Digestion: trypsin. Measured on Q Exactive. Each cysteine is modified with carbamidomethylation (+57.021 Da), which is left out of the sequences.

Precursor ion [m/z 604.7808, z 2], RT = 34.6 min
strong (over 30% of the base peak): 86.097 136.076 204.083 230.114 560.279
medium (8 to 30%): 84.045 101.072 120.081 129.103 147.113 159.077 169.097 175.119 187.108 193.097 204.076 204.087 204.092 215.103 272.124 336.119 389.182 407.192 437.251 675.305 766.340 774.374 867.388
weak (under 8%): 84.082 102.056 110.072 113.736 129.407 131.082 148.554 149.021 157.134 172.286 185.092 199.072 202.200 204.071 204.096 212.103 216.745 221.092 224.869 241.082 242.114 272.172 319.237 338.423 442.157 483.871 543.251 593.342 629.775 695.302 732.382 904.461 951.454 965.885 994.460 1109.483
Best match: VDGYVDPSGGSR, probability 0.99
Elemental formula: C50H77N15O20 | Mass error: +0.1 ppm | Explained intensity: 35% | Bonds covered: 7 of 11 | Stretches of unproven order: P7-S11
Ion assignments:
175.12  y1 +R
560.28  y6
675.31  y7 +D
774.37  y8 +V
994.46  y10 +GY
1109.48  y11 +D
215.10  b2 +VD
272.12  b3 +G
543.25  y6-NH3
187.11  a2
242.11  int PSG
336.12  int DGY
136.08  Imm-Y